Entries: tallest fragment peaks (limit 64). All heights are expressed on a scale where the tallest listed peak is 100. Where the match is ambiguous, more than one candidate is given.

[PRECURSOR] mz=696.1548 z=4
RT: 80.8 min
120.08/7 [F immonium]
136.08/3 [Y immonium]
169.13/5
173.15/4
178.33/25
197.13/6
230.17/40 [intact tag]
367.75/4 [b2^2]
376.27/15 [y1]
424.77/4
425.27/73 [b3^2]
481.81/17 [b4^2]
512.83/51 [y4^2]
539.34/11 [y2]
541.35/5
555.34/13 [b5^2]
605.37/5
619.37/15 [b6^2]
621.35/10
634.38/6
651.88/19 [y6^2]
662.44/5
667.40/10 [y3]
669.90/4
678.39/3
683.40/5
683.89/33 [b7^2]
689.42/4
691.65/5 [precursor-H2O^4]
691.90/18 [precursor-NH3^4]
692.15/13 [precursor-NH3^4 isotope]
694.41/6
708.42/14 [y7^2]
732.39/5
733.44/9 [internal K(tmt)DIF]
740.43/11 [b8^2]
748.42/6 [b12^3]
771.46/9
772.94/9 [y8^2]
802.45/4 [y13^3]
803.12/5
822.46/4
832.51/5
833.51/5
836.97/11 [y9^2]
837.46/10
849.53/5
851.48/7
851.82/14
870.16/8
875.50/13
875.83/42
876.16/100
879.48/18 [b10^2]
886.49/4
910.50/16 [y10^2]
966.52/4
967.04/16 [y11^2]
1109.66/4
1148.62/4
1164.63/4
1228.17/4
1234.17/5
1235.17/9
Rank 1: (tmt)-FK(tmt)DIFQEIYDK(tmt)QYK(tmt), 0.99
Mods: a TMT 6/10/11-plex tag on the N-terminus, a TMT 6/10/11-plex tag on K2, a TMT 6/10/11-plex tag on K11 and a TMT 6/10/11-plex tag on K14
Intensity explained: 56%
Backbone bonds with an ion: 12 of 13
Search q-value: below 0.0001
Residues the ladder does not order: Y9-D10

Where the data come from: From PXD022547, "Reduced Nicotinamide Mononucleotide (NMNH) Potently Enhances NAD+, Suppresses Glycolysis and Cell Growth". The sample was sourced from Homo sapiens. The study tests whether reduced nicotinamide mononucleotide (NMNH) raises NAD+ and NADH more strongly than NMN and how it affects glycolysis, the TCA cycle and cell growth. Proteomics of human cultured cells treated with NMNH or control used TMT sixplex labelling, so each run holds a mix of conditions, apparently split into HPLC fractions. Experimental condition: material: cultured cells. Proteins were proteolysed with trypsin. MS2 spectra: HCD, acquired on Orbitrap Fusion Lumos.